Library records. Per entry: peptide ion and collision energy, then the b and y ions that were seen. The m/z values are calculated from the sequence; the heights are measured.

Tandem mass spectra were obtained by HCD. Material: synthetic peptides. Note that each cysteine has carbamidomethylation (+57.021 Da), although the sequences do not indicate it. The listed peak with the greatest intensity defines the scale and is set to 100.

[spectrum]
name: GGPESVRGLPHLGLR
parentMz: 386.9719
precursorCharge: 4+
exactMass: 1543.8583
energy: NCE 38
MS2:
115.050 20 "b2"
175.119 44 "y1"
229.658 1 "y4^2"
288.203 6 "y2"
298.187 15 "y5^2"
345.224 80 "y3"
346.714 12 "y6^2"
373.237 1 "y10^3"
402.247 6 "y11^3"
431.767 1 "y8^2"
445.261 10 "y12^3"
458.309 100 "y4"
477.612 2 "y13^3"
509.817 1 "y9^2"
559.351 3 "y10^2"
595.367 30 "y5"
602.867 19 "y11^2"
667.389 20 "y12^2"
692.420 23 "y6"
862.526 6 "y8"

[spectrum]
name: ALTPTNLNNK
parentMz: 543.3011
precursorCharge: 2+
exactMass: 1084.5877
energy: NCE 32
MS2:
147.113 5 "y1"
185.128 69 "b2"
261.156 6 "y2"
286.176 21 "b3"
375.199 13 "y3"
400.717 72 "y7^2"
451.241 29 "y8^2"
488.283 9 "y4"
602.326 18 "y5"
703.373 26 "y6"
800.426 100 "y7"
901.474 33 "y8"

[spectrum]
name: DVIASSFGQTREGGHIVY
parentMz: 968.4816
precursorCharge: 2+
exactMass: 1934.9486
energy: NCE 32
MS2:
182.081 3 "y1"
215.103 63 "b2"
281.150 4 "y2"
328.187 63 "b3"
399.224 29 "b4"
486.256 7 "b5"
531.293 3 "y4"
645.336 2 "y6"
682.341 1 "y12^2"
703.339 2 "b14^2"
725.857 2 "y13^2"
769.373 3 "y14^2"
771.868 100 "b15^2"
774.378 1 "y7"
777.378 1 "b8"
804.892 6 "y15^2"
828.410 23 "b16^2"
861.434 7 "y16^2"
877.945 13 "b17^2"
910.968 2 "y17^2"
930.479 5 "y8"
1031.527 8 "y9"
1159.585 5 "y10"
1162.585 4 "b11"
1216.607 23 "y11"
1291.628 4 "b12"
1348.649 2 "b13"
1363.675 10 "y12"
1405.671 12 "b14"
1450.707 7 "y13"
1537.739 5 "y14"
1542.729 1 "b15"

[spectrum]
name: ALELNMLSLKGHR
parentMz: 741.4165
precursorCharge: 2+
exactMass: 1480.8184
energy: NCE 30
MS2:
175.119 30 "y1"
185.128 70 "b2"
312.178 13 "y2"
314.171 78 "b3"
369.199 57 "y3"
427.255 13 "b4"
471.271 9 "y8^2"
497.294 35 "y4"
528.293 22 "y9^2"
541.298 13 "b5"
584.835 57 "y10^2"
610.378 22 "y5"
649.356 61 "y11^2"
672.339 22 "b6"
697.410 87 "y6"
705.898 13 "y12^2"
810.494 78 "y7"
941.535 61 "y8"
1055.578 100 "y9"
1168.662 30 "y10"
1297.704 22 "y11"
1307.714 4 "b12"

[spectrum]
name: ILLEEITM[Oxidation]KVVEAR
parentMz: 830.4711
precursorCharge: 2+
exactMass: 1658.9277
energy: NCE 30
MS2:
175.119 20 "y1"
227.175 80 "b2"
246.156 50 "y2"
340.259 20 "b3"
375.199 20 "y3"
474.267 30 "y4"
573.336 20 "y5"
596.324 20 "y10^2"
598.345 30 "b5"
660.845 30 "y11^2"
701.430 30 "y6"
717.387 100 "y12^2"
773.929 40 "y13^2"
848.466 20 "y7"
949.514 60 "y8"
1062.598 30 "y9"
1186.675 20 "b10"
1191.640 30 "y10"
1320.683 30 "y11"
1433.767 30 "y12"